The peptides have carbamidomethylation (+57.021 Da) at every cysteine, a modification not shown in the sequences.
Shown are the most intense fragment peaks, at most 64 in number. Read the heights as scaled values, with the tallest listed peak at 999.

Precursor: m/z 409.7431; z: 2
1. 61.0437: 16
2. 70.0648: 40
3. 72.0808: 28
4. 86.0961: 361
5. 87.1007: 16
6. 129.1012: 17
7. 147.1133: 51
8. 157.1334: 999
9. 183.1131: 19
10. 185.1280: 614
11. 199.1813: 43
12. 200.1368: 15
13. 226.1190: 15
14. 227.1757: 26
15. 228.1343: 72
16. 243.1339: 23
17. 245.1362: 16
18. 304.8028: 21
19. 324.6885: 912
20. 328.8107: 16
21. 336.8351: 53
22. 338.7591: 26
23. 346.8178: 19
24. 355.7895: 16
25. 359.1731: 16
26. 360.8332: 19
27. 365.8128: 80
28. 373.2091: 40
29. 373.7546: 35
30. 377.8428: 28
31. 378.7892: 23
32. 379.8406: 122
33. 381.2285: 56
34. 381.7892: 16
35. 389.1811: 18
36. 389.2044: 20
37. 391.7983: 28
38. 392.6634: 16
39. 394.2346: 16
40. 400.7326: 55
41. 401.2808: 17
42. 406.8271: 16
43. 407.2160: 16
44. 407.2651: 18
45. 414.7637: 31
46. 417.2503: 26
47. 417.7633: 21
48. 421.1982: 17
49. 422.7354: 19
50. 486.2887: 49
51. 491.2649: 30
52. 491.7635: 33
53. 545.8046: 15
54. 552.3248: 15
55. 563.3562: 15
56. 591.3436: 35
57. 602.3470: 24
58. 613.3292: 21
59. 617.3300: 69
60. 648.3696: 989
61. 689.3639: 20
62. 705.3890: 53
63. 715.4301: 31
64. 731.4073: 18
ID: not identified
Observed mass: 817.472 Da

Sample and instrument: Cleaved with trypsin. These are CID spectra.